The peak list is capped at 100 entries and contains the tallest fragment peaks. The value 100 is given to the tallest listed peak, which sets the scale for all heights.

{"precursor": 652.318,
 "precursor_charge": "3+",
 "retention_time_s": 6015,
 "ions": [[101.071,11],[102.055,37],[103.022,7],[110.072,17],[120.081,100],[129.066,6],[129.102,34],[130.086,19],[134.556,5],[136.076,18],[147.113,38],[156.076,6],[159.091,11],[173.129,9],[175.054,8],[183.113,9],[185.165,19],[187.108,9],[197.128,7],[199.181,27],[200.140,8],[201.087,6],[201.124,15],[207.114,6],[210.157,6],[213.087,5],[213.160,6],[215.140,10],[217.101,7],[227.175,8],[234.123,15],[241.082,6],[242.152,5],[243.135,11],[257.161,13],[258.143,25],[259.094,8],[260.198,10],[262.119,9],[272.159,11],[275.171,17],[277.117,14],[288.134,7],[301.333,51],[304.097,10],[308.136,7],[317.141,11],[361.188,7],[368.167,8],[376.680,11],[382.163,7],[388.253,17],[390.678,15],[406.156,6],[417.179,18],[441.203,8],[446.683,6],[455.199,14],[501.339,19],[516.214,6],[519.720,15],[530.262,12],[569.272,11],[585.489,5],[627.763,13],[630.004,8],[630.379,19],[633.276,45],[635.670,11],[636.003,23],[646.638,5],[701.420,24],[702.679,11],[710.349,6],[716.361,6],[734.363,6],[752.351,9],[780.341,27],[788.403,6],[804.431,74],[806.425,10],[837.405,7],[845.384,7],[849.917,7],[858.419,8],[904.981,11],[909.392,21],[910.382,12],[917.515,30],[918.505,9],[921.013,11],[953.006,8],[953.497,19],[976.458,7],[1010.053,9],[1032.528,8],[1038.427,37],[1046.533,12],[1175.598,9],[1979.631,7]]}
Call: M(ox)NRSQFEELCAELLQK
Conf.: 99%
Lower-ranked matches: none in contention
Modifications: oxidation on M1; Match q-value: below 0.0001; Observed mass: 1953.932 Da; Order not fixed by the main ion series: M1-Q5
Identified fragments:
101.071 → Imm-Q
102.055 → Imm-E
120.081 → Imm-F
129.102 → y1-H2O+
130.086 → y1-NH3+
147.113 → y1+
175.054 → CA internal
199.181 → LL-CO internal
201.087 → b3-NH3++
215.140 → EL-CO internal
217.101 → LC internal
227.175 → LL internal
241.082 → EE-H2O internal
242.152 → LQ internal
243.135 → EL internal
257.161 → y2-H2O+
258.143 → y2-NH3+
259.094 → EE internal
275.171 → y2+
277.117 → FE internal
304.097 → CAE internal
308.136 → b5-H2O++
317.141 → b5++
382.163 → b6-NH3++
388.253 → y3+
390.678 → b6++
417.179 → ELCA internal
446.683 → b7-NH3++
455.199 → b7++
501.339 → y4+
519.720 → b8++
627.763 → b10++
630.379 → y5+
633.276 → b5+
646.638 → p-NH3+++
701.420 → y6+
752.351 → a6+
780.341 → b6+
804.431 → y7+
845.384 → b7-CH4SO+
909.392 → b7+
917.515 → y8+
1038.427 → b8+
1175.598 → y10+

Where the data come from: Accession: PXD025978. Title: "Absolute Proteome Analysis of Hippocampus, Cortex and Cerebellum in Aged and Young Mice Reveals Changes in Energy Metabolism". The sample derives from Mus musculus. The digesting enzyme was trypsin. Setup: Q Exactive HF, HCD.